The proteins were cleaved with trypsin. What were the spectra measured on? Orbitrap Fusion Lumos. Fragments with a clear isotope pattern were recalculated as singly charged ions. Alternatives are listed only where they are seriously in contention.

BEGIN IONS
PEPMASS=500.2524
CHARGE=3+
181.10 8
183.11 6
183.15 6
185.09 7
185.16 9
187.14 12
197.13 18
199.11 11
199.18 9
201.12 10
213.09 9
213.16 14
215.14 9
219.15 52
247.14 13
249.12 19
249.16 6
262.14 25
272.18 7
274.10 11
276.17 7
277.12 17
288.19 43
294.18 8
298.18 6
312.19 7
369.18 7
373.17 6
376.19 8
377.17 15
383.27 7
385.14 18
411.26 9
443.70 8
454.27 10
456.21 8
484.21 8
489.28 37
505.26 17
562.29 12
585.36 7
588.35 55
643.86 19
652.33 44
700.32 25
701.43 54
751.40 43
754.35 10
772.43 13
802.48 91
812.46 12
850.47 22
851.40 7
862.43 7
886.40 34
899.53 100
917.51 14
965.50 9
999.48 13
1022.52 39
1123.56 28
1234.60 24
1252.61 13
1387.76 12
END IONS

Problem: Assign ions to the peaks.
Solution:
262.14	y2 +DK
377.17	y3 +D
505.26	y4 +K
652.33	y5 +F
751.40	y6 +V
850.47	y7 +V
965.50	y8 +D
1022.52	y9 +G
1123.56	y10 +T
562.29	y10++
1252.61	y11 +E
247.14	b2 +VF
1234.60	y11-H2O
219.15	a2
274.10	internal TGD
373.17	internal TGDV

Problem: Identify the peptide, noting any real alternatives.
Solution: VFETGDVVFKDDK 99%

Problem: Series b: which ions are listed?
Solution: b2.

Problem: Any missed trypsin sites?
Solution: missed=1; after K10.